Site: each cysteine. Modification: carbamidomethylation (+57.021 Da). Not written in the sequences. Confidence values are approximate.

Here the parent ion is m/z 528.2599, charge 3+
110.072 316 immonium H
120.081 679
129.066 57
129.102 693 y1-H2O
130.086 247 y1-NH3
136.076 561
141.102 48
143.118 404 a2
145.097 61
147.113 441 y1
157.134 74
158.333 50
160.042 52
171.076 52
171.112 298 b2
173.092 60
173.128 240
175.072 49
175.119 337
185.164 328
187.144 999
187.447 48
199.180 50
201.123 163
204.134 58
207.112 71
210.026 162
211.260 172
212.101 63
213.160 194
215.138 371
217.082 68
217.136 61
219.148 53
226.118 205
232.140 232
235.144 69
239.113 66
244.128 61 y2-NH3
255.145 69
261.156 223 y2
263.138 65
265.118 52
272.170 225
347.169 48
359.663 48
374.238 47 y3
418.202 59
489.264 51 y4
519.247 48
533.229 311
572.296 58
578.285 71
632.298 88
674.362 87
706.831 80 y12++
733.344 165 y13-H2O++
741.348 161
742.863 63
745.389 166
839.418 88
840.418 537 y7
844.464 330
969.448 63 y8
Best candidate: VATDINEHVDDINK
Reliability: 99%
PTMs: none | Elemental formula: C66H107N19O26 | Calculated mass: 1581.7635 Da | Explained intensity: 32% | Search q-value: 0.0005 | Order taken from the database: V1-A2, T3-N6, H8-D10

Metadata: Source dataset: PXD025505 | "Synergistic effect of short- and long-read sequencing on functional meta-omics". Conditions of this sample: organism: human gut metagenome; material: feces; clinical group: healthy; extract: protein fraction from sequential DNA/RNA/protein extraction, in-gel tryptic digest. Digestion enzyme: trypsin. The experiment used Q Exactive HF as its mass spectrometer.